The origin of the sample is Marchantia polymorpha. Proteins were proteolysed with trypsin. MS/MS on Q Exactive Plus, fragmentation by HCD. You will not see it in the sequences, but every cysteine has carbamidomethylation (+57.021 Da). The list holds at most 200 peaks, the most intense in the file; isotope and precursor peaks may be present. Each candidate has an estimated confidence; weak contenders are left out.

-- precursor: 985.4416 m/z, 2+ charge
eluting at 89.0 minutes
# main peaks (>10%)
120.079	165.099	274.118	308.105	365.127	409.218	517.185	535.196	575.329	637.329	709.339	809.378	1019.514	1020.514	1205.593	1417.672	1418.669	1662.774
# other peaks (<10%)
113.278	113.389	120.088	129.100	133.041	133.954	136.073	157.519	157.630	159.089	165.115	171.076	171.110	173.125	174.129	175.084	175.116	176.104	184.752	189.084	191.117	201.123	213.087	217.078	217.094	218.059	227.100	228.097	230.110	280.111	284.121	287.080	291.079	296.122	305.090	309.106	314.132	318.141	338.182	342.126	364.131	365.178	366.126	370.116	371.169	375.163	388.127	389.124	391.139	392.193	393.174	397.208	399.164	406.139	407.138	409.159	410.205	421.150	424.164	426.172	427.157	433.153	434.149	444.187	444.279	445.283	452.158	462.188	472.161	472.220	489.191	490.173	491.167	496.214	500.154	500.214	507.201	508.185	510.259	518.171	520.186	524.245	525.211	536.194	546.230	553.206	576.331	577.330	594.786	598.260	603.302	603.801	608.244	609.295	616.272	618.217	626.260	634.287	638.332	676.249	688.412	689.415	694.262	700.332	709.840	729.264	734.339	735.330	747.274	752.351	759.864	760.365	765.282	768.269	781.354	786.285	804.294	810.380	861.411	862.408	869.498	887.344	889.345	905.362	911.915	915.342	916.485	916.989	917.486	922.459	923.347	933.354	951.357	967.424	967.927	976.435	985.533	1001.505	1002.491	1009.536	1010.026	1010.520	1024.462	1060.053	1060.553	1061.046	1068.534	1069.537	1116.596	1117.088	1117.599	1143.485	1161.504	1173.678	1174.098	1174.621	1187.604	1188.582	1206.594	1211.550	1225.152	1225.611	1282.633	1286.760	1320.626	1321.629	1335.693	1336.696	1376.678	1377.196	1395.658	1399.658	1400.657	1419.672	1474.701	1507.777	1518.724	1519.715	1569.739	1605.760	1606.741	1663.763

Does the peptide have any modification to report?
Modifications to report: none.

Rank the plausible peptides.
FCGSTPDWPLGDLDAYR
Assignment confidence: 99%

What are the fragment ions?
175.12  y1
338.18  y2
409.22  y3
524.25  y4
637.33  y5
752.35  y6
809.38  y7
922.46  y8
1019.51  y9
510.26  y9 2+
1205.59  y10
603.30  y10 2+
1320.63  y11
1417.67  y12
709.34  y12 2+
1518.72  y13
759.86  y13 2+
1605.76  y14
1662.77  y15
308.11  b2
365.13  b3
452.16  b4
553.21  b5
765.28  b7
951.36  b8
1161.50  b10
392.19  y3-NH3
734.34  y6-H2O
735.33  y6-NH3
1001.51  y9-H2O
1002.49  y9-NH3
594.79  y10-NH3 2+
1399.66  y12-H2O
700.33  y12-H2O 2+
434.15  b4-H2O
535.20  b5-H2O
747.27  b7-H2O
933.35  b8-H2O
1143.49  b10-H2O
280.11  a2
424.16  a4
525.21  a5
976.44  parent-H2O 2+
213.09  int. PD
218.06  int. CG
287.08  int. CGS-H2O
296.12  int. TPD-H2O
305.09  int. CGS
314.13  int. TPD
399.16  int. PDW
406.14  int. CGST
496.21  int. PDWP
500.21  int. TPDW
120.08  imm F
136.07  imm Y
159.09  imm W
309.11  b2 M+1
366.13  b3 M+1
603.80  y10 2+ M+1
638.33  y5 M+1
709.84  y12 2+ M+1
760.37  y13 2+ M+1
810.38  y7 M+1
1020.51  y9 M+1
1206.59  y10 M+1
1321.63  y11 M+1
1400.66  y12-H2O M+1
1418.67  y12 M+1
1419.67  y12 M+2
1519.72  y13 M+1

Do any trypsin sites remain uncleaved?
None present.